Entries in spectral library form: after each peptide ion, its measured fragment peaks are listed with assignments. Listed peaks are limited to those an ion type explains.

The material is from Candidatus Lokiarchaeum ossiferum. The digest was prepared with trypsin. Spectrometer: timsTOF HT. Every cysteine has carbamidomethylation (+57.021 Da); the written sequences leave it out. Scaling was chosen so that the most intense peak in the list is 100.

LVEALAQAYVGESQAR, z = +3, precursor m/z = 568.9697
373.699 (3) y7²⁺,
374.208 (3) y3,
461.248 (9) y4,
526.323 (13) b5,
590.283 (9) y5,
597.358 (9) b6,
629.293 (5) y6-H2O,
647.311 (100) y6,
725.419 (7) b7,
728.372 (3) y7-H2O,
746.377 (79) y7,
778.454 (3) b8-H2O,
796.458 (22) b8,
909.449 (19) y8,
959.516 (4) b9,
960.516 (4) b9 M+1,
980.472 (8) y9
Est. probability: 99%

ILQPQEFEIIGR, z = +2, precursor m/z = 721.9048
199.178 (3) a2,
227.172 (3) b2,
232.138 (4) y2,
327.235 (2) a3,
337.220 (2) b3-H2O,
355.234 (22) b3,
458.312 (5) y4,
487.257 (3) y8-H2O²⁺,
544.791 (40) y9²⁺,
587.351 (9) y5,
599.812 (32) y10-H2O²⁺,
608.819 (17) y10²⁺,
665.364 (4) y11²⁺,
709.390 (3) b6,
713.390 (2) parent-NH3²⁺,
734.422 (9) y6,
863.468 (11) y7,
985.505 (3) b8,
991.517 (9) y8,
1088.576 (100) y9,
1199.613 (2) y10-NH3,
1216.617 (3) y10
Est. probability: 99%